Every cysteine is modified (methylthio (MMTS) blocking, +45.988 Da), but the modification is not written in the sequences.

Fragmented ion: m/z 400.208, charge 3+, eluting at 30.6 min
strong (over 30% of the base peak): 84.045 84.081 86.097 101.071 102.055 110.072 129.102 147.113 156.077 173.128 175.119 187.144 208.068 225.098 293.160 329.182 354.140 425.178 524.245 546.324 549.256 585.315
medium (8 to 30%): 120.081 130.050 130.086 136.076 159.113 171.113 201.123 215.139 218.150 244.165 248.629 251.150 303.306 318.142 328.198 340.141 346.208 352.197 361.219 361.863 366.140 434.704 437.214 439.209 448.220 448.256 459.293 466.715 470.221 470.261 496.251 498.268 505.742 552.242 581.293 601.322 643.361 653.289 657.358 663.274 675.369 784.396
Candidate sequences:
1. SHEAVESLQAK (confidence 0.99)
Modifications: none
Chemical formula: C50H83N15O19
Monoisotopic mass: 1197.5990 Da
Explained intensity: 53%
Cleavages seen: 9 of 10
Measured neutral mass: 1197.602 Da
Marked peaks:
- 147.113: y1
- 218.150: y2
- 346.208: y3
- 459.293: y4
- 546.324: y5
- 675.369: y6
- 225.098: b2
- 354.140: b3
- 425.178: b4
- 524.245: b5
- 653.289: b6
- 129.102: y1-H2O
- 130.086: y1-NH3
- 201.123: y2-NH3
- 328.198: y3-H2O
- 329.182: y3-NH3
- 657.358: y6-H2O
- 318.142: b6-H2O²⁺
- 496.251: a5
- 437.214: int HEAV
- 84.045: imm E-H2O
- 84.081: imm K-NH3
- 86.097: imm L/I
- 101.071: imm Q
- 102.055: imm E
- 110.072: imm H

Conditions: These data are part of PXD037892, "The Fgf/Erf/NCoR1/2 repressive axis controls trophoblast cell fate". Sample source (organism): Mus musculus. Recorded for this sample: strain: TSGFP trophoblast stem cell line; material: trophoblast stem cells; genotype: Tbl1x-3xFlag overexpression; treatment: PD0325901; dose: 3 µM; extract: anti-FLAG co-immunoprecipitation of nuclear extract, on-bead digest; method: Q Exactive HF. For digestion, trypsin was used. Peptide fragmentation: HCD.